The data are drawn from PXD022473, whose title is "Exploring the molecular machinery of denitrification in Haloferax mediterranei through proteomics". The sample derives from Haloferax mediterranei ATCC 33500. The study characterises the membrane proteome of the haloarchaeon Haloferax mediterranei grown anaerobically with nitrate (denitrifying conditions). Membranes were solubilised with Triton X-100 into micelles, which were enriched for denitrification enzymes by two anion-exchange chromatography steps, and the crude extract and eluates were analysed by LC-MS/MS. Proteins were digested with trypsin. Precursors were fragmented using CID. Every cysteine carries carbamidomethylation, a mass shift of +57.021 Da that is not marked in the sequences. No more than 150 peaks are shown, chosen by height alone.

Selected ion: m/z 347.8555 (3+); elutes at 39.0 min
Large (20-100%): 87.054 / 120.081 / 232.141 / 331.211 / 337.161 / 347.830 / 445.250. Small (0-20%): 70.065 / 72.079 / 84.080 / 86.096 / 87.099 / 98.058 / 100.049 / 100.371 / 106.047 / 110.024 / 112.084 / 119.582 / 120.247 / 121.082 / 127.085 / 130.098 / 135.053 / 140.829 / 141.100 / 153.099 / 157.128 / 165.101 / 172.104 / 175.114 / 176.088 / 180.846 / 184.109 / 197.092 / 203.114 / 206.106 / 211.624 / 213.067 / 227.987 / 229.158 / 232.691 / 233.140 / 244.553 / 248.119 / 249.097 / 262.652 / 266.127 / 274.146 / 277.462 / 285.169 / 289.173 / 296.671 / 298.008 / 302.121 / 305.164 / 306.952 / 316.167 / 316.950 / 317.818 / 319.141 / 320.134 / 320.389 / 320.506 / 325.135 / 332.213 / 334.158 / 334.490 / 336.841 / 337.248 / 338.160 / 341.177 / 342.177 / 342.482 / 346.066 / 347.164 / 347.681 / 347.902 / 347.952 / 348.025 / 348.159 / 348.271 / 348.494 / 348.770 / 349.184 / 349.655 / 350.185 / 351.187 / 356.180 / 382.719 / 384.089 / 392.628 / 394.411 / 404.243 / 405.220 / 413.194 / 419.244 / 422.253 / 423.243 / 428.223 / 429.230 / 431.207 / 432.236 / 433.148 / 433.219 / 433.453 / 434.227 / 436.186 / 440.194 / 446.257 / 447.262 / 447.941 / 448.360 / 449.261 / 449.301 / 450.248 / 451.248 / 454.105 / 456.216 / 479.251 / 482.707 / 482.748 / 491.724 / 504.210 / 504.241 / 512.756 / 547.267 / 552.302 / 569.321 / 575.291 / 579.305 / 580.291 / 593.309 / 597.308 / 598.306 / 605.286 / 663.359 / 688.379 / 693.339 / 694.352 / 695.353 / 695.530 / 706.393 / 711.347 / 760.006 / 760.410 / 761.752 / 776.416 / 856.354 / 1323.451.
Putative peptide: QHALFNVGR, 0.90
Mods: none | Formula: C46H72N16O12 | Mass error: -6.6 ppm | Backbone bonds with an ion: 6 of 8 | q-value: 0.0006 | Species: Haloferax mediterranei | Order not shown by the fragments: Q1-H2, G8-R9
Peak assignments:
232.141 y2
331.211 y3
445.250 y4
266.127 b2
337.161 b3
450.248 b4
597.308 b5
711.347 b6
356.180 b6^2
428.223 y4-17
575.291 y5-17
688.379 y6-17
248.119 b2-18
249.097 b2-17
320.134 b3-17
432.236 b4-18
433.219 b4-17
579.305 b5-18
580.291 b5-17
693.339 b6-18
569.321 a5
342.177 parent-17^3
72.079 imm(V)
86.096 imm(L/I)
87.054 imm(N)
120.081 imm(F)
332.213 y3 M+1
338.160 b3 M+1
429.230 y4-17 M+1
446.257 y4 M+1
451.248 b4 M+1